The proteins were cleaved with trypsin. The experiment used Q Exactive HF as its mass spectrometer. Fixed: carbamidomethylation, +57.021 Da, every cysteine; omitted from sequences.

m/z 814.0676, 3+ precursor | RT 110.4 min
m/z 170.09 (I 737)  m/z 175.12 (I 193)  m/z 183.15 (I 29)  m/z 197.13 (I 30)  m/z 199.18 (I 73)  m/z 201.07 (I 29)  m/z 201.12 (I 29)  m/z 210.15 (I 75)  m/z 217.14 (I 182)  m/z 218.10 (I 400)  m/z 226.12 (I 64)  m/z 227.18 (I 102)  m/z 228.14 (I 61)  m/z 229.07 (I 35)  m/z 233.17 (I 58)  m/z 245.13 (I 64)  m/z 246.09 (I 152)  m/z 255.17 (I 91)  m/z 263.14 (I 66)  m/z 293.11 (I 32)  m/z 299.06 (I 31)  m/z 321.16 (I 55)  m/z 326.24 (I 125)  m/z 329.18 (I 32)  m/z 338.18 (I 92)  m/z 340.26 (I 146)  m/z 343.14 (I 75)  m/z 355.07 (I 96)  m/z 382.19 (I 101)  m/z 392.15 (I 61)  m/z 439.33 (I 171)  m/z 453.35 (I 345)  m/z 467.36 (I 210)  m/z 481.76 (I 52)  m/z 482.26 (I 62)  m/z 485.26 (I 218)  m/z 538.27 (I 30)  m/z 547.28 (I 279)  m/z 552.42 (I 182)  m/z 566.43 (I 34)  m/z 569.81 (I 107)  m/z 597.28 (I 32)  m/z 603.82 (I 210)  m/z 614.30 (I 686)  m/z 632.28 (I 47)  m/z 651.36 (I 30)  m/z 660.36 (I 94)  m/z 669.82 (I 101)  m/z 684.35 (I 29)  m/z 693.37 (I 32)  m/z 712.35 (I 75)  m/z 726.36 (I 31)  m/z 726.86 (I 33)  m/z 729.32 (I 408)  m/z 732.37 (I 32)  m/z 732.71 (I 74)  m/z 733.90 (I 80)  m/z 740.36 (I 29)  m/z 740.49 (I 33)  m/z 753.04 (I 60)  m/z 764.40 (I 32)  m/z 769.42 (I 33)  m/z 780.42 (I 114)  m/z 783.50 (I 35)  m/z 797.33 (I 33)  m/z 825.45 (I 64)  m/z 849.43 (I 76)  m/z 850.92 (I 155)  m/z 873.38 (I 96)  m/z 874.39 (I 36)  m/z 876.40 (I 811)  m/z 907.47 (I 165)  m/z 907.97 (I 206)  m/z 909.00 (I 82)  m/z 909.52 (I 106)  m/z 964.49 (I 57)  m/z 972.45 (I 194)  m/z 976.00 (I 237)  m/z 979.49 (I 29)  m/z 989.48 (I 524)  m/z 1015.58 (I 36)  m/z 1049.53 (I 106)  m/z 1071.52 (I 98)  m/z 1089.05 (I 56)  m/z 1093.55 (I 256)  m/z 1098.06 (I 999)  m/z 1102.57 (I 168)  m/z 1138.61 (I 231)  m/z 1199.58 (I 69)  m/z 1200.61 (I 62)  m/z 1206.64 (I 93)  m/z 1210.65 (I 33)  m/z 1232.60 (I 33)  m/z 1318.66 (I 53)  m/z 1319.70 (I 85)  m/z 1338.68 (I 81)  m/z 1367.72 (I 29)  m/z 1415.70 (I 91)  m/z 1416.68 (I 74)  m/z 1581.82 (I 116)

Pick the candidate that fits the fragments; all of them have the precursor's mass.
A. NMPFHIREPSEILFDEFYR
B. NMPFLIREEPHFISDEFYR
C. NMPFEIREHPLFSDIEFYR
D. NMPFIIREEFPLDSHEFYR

Best fit: A

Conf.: almost certain
What each peak is: 175.12 is y1; 199.18 is int IL-CO; 217.14 is int PF-CO; 218.10 is a2; 227.18 is int IL; 229.07 is b2-NH3; 245.13 is int PF; 246.09 is b2; 321.16 is y2-NH3; 338.18 is y2; 343.14 is b3; 382.19 is int PFH; 392.15 is int FDE; 485.26 is y3; 614.30 is y4; 669.82 is b11++; 726.36 is b12++; 726.86 is b12++ isotope; 729.32 is y5; 740.36 is b6; 780.42 is int PFHIRE; 850.92 is y13++; 876.40 is y6; 907.47 is y14++; 907.97 is y14++ isotope; 972.45 is y7-NH3; 976.00 is y15++; 989.48 is y7; 1049.53 is y16++; 1089.05 is y17-H2O++; 1098.06 is y17++; 1102.57 is y8; 1415.70 is y11